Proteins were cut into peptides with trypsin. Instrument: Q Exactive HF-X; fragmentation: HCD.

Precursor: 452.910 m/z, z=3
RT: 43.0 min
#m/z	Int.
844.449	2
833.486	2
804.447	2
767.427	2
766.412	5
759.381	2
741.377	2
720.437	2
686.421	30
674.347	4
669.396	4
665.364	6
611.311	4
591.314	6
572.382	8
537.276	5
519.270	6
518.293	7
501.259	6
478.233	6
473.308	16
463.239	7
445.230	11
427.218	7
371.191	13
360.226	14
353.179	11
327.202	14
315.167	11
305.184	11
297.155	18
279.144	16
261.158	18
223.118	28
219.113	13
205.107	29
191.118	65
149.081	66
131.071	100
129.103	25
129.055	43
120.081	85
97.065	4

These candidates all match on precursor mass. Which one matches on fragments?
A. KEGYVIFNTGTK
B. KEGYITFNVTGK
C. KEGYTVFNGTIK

Choice B, KEGYITFNVTGK. For the b and y ions, the match counts are 3 for A, 7 for B and 2 for C.

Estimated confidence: 99%
Ion assignments:
120.081: Imm-F
129.103: y1-H2O
149.081: b3-H2O 2+
297.155: b3-H2O
305.184: y3
315.167: b3
478.233: b4
518.293: y5
591.314: b5
665.364: y6
674.347: b6-H2O
766.412: y7